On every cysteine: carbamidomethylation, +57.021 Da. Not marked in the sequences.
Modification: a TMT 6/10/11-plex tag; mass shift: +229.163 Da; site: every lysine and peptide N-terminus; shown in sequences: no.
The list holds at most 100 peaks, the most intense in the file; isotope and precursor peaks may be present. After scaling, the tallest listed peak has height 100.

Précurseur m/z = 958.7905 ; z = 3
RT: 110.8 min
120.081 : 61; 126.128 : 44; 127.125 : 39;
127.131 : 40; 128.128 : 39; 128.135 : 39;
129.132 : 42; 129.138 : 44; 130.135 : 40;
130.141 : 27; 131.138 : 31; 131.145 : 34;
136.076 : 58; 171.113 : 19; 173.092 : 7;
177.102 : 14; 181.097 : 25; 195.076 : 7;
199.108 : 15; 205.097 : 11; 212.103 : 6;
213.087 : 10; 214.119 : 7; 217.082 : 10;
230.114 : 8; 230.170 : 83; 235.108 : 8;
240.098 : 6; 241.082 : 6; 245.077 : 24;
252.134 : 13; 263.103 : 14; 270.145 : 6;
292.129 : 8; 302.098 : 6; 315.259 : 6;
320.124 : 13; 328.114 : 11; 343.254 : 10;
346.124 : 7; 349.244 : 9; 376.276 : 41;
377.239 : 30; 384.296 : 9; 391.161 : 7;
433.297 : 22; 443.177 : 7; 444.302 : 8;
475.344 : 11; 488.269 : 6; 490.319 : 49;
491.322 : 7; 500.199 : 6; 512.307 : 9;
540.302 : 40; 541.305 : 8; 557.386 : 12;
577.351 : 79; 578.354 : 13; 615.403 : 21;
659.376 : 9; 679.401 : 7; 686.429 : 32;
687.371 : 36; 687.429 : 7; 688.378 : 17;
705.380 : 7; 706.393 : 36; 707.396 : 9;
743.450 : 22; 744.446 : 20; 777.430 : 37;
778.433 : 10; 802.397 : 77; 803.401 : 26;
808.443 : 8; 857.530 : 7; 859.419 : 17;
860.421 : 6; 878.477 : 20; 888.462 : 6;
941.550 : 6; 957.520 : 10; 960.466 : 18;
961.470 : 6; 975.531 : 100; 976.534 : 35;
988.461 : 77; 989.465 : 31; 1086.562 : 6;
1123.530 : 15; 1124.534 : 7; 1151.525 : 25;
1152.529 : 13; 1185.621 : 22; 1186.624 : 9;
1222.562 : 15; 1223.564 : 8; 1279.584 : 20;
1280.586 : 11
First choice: FYFN[Deamidated]GEYAGFDETQPTAESGGK
Reliability: secure
Molecular formula: C125[13C]8H186N26[15N]2O43; Calculated mass: 2873.3438 Da; Mass error: +2.1 ppm; Share of listed intensity explained: 86%; Bond coverage: 17 of 21; Residues whose order the peaks leave open: F10-Q14
Peak labels: 376.28 (y1), 433.30 (y2), 490.32 (y3), 577.35 (y4), 706.39 (y5), 777.43 (y6), 878.48 (y7), 975.53 (y8), 488.27 (y8++), 377.24 (b1), 540.30 (b2), 687.37 (b3), 802.40 (b4), 859.42 (b5), 988.46 (b6), 1151.53 (b7), 1222.56 (b8), 1279.58 (b9), 1086.56 (y9-NH3), 349.24 (a1), 512.31 (a2), 659.38 (a3), 960.47 (a6), 1123.53 (a7), 171.11 (int. PT-CO), 173.09 (int. TA), 177.10 (int. GF-CO), 181.10 (int. PT-H2O), 199.11 (int. PT), 205.10 (int. GF), 212.10 (int. TQ-H2O), 217.08 (int. ES), 230.11 (int. TQ), 235.11 (int. YA), 245.08 (int. DE), 252.13 (int. PTA-H2O), 263.10 (int. FN[Deamidated]), 270.15 (int. PTA), 292.13 (int. YAG), 302.10 (int. N[Deamidated]GE), 320.12 (int. FN[Deamidated]G), 328.11 (int. DET-H2O), 346.12 (int. DET), 391.16 (int. AGFD), 120.08 (Imm-F), 136.08 (Imm-Y), 230.17 (tag ion), 126.13 (reporter ion), 127.13 (reporter ion), 127.13 (reporter ion), 128.13 (reporter ion), 128.14 (reporter ion), 129.13 (reporter ion), 129.14 (reporter ion), 130.14 (reporter ion), 130.14 (reporter ion), 131.14 (reporter ion), 131.15 (reporter ion), 491.32 (y3 M+1), 541.31 (b2 M+1), 578.35 (y4 M+1), 688.38 (b3 M+1), 707.40 (y5 M+1), 778.43 (y6 M+1), 803.40 (b4 M+1), 860.42 (b5 M+1), 961.47 (a6 M+1), 976.53 (y8 M+1), 989.47 (b6 M+1), 1124.53 (a7 M+1), 1152.53 (b7 M+1), 1223.56 (b8 M+1), 1280.59 (b9 M+1)

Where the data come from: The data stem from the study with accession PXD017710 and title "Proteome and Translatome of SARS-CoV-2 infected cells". Sample source (organism): Homo sapiens. Sample details: run type: fraction series; material: cells; fraction: 3. The digestion used trypsin. The mass spectrometer used was Q Exactive HF, with HCD as the fragmentation method.